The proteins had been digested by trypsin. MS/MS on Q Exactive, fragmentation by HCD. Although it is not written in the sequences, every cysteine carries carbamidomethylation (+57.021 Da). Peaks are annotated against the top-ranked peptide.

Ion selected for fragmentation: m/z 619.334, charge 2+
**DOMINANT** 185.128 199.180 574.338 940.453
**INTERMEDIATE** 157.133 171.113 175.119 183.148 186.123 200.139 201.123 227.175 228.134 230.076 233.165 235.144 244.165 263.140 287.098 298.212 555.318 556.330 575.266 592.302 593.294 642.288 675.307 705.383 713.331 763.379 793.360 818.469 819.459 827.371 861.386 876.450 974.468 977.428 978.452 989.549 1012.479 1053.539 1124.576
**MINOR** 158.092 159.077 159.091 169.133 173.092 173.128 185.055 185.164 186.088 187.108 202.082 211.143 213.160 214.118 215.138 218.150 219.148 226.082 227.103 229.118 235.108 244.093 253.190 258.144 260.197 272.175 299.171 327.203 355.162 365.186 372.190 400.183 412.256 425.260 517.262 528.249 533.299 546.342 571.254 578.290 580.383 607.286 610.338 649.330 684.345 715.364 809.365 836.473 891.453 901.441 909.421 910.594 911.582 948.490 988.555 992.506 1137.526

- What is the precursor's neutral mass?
  1236.653 Da, the result of (m/z minus 1.00728) times 2.

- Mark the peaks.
  218.150,y2
365.186,y3
528.249,y4
642.288,y5
713.331,y6
827.371,y7
940.453,y8
1053.539,y9
1124.576,y10
185.128,b2
298.212,b3
200.139,y2-H2O
201.123,y2-NH3
578.290,y5-CH4SO
649.330,y6-CH4SO
157.133,a2
299.171,internal LNA
412.256,internal AILN

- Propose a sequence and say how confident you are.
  {"IAILNANYM[Oxidation]AK": "near certain"}